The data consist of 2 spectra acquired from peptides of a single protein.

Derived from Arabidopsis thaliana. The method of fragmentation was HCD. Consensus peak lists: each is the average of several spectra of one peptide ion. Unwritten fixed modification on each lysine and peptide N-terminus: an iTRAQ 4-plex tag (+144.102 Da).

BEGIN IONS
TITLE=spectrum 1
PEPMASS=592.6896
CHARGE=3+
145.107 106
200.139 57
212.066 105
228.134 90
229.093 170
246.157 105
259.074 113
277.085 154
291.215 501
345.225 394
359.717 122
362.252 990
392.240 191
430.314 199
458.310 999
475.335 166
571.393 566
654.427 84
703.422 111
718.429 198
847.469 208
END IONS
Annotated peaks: 458.310 (b3) | 362.252 (y2) | 571.393 (b4) | 291.215 (y1) | 345.225 (b2) | 847.469 (b6) | 430.314 (a3) | 718.429 (b5) | 229.093 (int NN) | 475.335 (y3) | 277.085 (int M(ox)E) | 259.074 (int M(ox)E-H2O) | 703.422 (y5) | 145.107 (whole tag) | 246.157 (b1) | 228.134 (int IN) | 654.427 (b5-CH4SO) | 200.139 (int IN-CO)
Possible sequences:
* TVLIM(ox)ELINNIAK, 0.99

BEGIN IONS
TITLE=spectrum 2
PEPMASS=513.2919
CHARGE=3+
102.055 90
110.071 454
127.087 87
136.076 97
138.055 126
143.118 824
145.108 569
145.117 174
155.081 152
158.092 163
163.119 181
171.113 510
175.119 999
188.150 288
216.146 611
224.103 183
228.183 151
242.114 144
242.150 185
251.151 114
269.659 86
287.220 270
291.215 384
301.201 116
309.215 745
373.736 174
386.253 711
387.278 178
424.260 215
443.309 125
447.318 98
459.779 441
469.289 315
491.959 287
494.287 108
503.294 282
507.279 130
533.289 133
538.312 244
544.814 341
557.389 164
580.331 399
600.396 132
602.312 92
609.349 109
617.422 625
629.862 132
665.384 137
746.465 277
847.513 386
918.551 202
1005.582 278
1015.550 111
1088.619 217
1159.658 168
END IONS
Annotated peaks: 175.119 (y1) | 143.118 (int VA-CO) | 309.215 (y4 2+) | 386.253 (b3) | 617.422 (y4) | 216.146 (b1) | 145.108 (whole tag) | 171.113 (int VA) | 459.779 (y7 2+) | 847.513 (y6) | 469.289 (b4-CH4SO) | 188.150 (a1) | 491.959 (prec-CH4SO 3+) | 503.294 (y8 2+) | 1005.582 (y8) | 746.465 (y5) | 287.220 (a2) | 1088.619 (y9-CH4SO) | 424.260 (y6 2+) | 918.551 (y7) | 373.736 (y5 2+) | 1159.658 (y10-CH4SO) | 158.092 (y1-NH3) | 533.289 (b4) | 600.396 (y4-NH3) | 443.309 (int GLK) | 494.287 (y8-H2O 2+) | 447.318 (y2) | 602.312 (b5-H2O) | 102.055 (immonium E)
Possible sequences:
* AVAM(ox)SATEGLKR, 0.99

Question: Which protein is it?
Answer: ATP synthase subunit beta, chloroplastic (atpB, P19366).

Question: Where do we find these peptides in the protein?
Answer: AVAMSATEGLKR (76-87), TVLIMELINNIAK (179-191).

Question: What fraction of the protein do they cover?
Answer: They cover 5% of the protein, 25 of its 498 residues.